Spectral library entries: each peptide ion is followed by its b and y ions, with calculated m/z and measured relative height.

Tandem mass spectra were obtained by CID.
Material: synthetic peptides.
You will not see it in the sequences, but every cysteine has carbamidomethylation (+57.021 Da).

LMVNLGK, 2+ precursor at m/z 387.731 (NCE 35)
147.113,4 y1
204.134,12 y2
245.132,257 b2
265.668,2 y5++
317.218,9 y3
331.189,10 y6++
344.200,19 b3
431.261,71 y4
458.243,4 b4
530.330,999 y5
571.327,7 b5
628.349,4 b6
661.370,116 y6

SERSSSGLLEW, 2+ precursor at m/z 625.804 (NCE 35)
205.097,244 y1
217.082,8 b2
274.127,2 b5++
334.140,158 y2
346.154,2 b7++
373.183,47 b3
402.696,12 b8++
447.224,162 y3
459.238,83 b9++
460.215,29 b4
517.767,5 y9++
523.759,639 b10++
547.247,70 b5
560.308,36 y4
582.288,4 y10++
617.329,125 y5
634.279,50 b6
691.301,32 b7
704.361,48 y6
791.393,16 y7
804.385,415 b8
878.425,33 y8
917.469,773 b9
1034.526,30 y9
1046.511,999 b10
1163.569,2 y10

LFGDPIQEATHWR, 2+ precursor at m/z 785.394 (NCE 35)
261.160,40 b2
318.181,15 b3
361.198,108 y2
400.196,3 y6++
433.208,97 b4
464.225,26 y7++
498.257,103 y3
520.767,16 y8++
530.261,16 b5
569.294,999 y9++
599.305,179 y4
605.299,8 b11++
626.807,99 y10++
643.345,87 b6
655.318,386 y11++
670.342,154 y5
698.338,13 b12++
728.852,184 y12++
771.404,94 b7
799.385,180 y6
900.446,40 b8
927.443,233 y7
971.483,46 b9
1040.527,43 y8
1072.531,33 b10
1137.580,405 y9
1209.590,78 b11
1252.607,16 y10
1309.628,82 y11
1395.669,55 b12
1456.697,3 y12